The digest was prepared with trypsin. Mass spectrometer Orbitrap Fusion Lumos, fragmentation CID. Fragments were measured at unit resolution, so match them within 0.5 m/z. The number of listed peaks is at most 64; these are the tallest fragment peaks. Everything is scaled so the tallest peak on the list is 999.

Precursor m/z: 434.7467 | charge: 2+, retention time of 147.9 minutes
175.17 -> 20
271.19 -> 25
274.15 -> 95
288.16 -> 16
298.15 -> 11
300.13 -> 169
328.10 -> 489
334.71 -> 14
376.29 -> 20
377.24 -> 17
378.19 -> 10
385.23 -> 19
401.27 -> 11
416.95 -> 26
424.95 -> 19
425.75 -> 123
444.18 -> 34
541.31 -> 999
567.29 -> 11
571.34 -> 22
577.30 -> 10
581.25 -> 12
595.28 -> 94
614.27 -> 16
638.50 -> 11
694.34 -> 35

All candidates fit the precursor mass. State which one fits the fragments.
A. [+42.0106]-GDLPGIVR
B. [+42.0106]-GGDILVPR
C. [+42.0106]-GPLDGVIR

[+42.0106]-GDLPGIVR, candidate A. How many b and y ions match? 10 for A, 3 for B and 7 for C.

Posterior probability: 98%
Peak assignments: 541.31 y5, 328.10 b3, 300.13 a3, 425.75 prec-H2O++, 274.15 y2, 595.28 b6, 694.34 b7, 444.18 y4, 271.19 y5++, 175.17 y1